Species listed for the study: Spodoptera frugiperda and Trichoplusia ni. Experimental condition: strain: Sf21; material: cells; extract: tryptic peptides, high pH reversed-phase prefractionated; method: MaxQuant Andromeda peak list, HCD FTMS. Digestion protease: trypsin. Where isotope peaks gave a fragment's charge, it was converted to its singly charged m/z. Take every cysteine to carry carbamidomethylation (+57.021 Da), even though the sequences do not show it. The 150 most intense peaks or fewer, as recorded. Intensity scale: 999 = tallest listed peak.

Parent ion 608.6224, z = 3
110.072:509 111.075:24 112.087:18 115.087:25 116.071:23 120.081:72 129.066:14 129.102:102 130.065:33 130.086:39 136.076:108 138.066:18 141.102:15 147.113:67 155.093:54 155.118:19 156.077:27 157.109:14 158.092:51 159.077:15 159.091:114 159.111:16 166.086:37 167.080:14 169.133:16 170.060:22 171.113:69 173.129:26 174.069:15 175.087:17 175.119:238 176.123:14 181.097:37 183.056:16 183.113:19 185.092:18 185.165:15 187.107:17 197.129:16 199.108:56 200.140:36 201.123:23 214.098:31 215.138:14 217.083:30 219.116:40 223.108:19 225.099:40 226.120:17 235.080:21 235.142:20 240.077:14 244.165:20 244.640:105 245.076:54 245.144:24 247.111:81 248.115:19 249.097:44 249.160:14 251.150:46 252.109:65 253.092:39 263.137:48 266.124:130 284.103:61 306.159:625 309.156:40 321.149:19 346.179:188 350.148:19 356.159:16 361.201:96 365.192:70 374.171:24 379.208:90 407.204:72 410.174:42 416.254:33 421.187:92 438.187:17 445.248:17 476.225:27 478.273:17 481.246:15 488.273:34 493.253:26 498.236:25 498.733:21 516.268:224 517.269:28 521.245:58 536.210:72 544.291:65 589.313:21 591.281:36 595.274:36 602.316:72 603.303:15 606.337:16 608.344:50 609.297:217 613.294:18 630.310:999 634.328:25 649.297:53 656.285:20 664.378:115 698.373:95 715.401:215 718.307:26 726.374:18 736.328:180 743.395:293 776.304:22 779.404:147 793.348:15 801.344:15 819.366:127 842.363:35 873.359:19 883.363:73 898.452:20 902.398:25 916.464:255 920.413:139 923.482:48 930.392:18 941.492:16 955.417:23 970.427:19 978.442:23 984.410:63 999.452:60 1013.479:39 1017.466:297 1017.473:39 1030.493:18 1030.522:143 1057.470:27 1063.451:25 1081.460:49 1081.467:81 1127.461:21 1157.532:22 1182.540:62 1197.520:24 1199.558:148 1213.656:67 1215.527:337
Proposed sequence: HQLHNLPTM(ox)SLDDMR
ID confidence: very high
Not ruled out: none
Modifications: oxidation on M9
Error: -0.0 ppm
Matched intensity: 53%
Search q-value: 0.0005
Residues whose order the peaks leave open: H1-Q2
Peak assignments:
mz,ion
630.310,b5
306.159,y2
110.072,immonium H
1017.466,y9-CH4SO
743.395,b6
175.119,y1
516.268,b4
715.401,a6
736.328,y6
920.413,y8-CH4SO
266.124,b2
819.366,y7-CH4SO
361.201,b3-H2O
421.187,y3
379.208,b3
1081.467,y9
883.363,y7
602.316,a5
536.210,y4
365.192,int. LHN
171.113,int. PT-CO
252.109,int. HN
984.410,y8
199.108,int. PT
649.297,y5
158.092,y1-NH3
923.482,b8-H2O
251.150,int. LH
249.097,b2-NH3
181.097,int. PT-H2O
488.273,a4
517.269,b4 13C
173.129,int. SL-CO
493.253,int. QLHN
1063.451,y9-H2O
111.075,immonium H 13C
201.123,int. SL
183.113,int. SL-H2O
726.374,b6-NH3
112.087,immonium R-NH3
478.273,int. LHNL
941.492,b8
176.123,y1 13C
157.109,y1-H2O